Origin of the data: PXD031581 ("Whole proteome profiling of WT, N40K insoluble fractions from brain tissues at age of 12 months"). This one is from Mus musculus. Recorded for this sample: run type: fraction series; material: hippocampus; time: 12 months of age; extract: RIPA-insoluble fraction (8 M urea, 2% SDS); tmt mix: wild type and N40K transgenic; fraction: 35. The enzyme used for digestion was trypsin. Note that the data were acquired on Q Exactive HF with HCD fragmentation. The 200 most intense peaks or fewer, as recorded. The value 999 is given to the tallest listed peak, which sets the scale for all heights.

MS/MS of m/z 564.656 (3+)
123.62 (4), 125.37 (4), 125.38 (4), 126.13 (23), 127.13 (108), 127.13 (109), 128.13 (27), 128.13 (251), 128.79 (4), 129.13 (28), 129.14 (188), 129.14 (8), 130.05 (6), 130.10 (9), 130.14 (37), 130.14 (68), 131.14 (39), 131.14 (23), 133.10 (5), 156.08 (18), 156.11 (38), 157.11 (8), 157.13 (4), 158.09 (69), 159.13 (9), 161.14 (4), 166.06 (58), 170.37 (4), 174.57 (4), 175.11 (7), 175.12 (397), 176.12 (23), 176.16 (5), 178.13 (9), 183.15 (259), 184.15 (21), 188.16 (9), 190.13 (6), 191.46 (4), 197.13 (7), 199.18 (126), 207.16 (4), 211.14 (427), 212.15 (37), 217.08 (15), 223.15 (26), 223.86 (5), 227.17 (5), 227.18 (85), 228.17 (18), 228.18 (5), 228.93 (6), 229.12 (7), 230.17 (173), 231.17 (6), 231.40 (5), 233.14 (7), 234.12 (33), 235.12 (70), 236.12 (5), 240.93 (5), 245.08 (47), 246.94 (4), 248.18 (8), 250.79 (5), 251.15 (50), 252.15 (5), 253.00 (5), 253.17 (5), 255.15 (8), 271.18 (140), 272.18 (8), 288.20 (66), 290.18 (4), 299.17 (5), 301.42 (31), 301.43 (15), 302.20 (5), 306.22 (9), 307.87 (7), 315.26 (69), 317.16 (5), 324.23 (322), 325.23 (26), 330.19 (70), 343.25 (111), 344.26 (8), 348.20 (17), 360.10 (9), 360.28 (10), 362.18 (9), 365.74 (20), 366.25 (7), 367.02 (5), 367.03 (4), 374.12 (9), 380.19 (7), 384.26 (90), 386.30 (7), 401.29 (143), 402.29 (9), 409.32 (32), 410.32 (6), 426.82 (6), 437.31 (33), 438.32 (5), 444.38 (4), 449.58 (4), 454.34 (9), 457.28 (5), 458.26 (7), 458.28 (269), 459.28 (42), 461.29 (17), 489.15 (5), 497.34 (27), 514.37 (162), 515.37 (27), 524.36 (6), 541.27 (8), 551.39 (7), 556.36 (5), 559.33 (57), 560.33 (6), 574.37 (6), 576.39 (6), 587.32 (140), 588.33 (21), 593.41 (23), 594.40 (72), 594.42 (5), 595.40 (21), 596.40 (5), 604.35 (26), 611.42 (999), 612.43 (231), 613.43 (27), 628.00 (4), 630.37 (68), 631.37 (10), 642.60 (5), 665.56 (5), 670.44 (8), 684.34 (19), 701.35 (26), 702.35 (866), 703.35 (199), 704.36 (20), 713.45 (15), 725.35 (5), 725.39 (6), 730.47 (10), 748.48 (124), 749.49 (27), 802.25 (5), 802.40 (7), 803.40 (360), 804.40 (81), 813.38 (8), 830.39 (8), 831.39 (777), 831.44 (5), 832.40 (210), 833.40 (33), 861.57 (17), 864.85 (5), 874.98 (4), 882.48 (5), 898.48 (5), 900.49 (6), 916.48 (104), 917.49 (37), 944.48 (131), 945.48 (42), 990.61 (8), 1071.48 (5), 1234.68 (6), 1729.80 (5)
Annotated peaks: 175.12 [y1]; 288.20 [y2]; 401.29 [y3]; 514.37 [y4]; 611.42 [y5]; 306.22 [y5++]; 748.48 [y6]; 861.57 [y7]; 990.61 [y8]; 1234.68 [y10]; 343.25 [b1]; 458.28 [b2]; 587.32 [b3]; 702.35 [b4]; 831.39 [b5]; 944.48 [b6]; 541.27 [b7++]; 157.11 [y1-H2O]; 158.09 [y1-NH3]; 271.18 [y2-NH3]; 384.26 [y3-NH3]; 497.34 [y4-NH3]; 594.40 [y5-NH3]; 684.34 [b4-H2O]; 813.38 [b5-H2O]; 315.26 [a1]; 559.33 [a3]; 803.40 [a5]; 916.48 [a6]; 183.15 [PL-CO internal]; 199.18 [LL-CO internal]; 211.14 [PL internal]; 217.08 [DE-CO internal]; 223.15 [IH-CO internal]; 227.18 [LL internal]; 235.12 [HP internal]; 245.08 [DE internal]; 251.15 [IH internal]; 324.23 [PLL internal]; 348.20 [IHP internal]; 360.10 [DED internal]; 362.18 [EIH-H2O internal]; 374.12 [EDE internal]; 380.19 [EIH internal]; 437.31 [PLLI internal]; 461.29 [IHPL internal]; 489.15 [DEDE internal]; 230.17 [whole tag]; 126.13 [tag reporter]; 127.13 [tag reporter]; 127.13 [tag reporter]; 128.13 [tag reporter]; 128.13 [tag reporter]; 129.13 [tag reporter]; 129.14 [tag reporter]; 129.14 [tag reporter]; 130.14 [tag reporter]; 130.14 [tag reporter]; 131.14 [tag reporter]; 131.14 [tag reporter]; 176.12 [y1 isotope]; 184.15 [PL-CO internal isotope]; 212.15 [PL internal isotope]; 228.18 [LL internal isotope]; 231.17 [whole tag isotope]; 236.12 [HP internal isotope]; 252.15 [IH internal isotope]; 272.18 [y2-NH3 isotope]; 325.23 [PLL internal isotope]; 344.26 [b1 isotope]; 402.29 [y3 isotope]; 438.32 [PLLI internal isotope]; 459.28 [b2 isotope]; 515.37 [y4 isotope]; 560.33 [a3 isotope]; 588.33 [b3 isotope]; 595.40 [y5-NH3 isotope]; 596.40 [y5-NH3 2nd isotope]; 612.43 [y5 isotope]; 613.43 [y5 2nd isotope]; 703.35 [b4 isotope]; 704.36 [b4 2nd isotope]; 749.49 [y6 isotope]; 804.40 [a5 isotope]; 832.40 [b5 isotope]; 833.40 [b5 2nd isotope]; 917.49 [a6 isotope]; 945.48 [b6 isotope]
Candidate: [+229.1629]-LDEDEIHPLLIR (confidence 99%)
Chemical formula: C73[13C]4H127N18[15N]O23
Theoretical neutral mass: 1690.9457 Da
Bond coverage: 11 of 11
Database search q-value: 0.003
Protein: Ras/Rap GTPase-activating protein SynGAP (Syngap1, F6SEU4)
Measured neutral mass: 1690.946 Da
Termini: one end was not made by the enzyme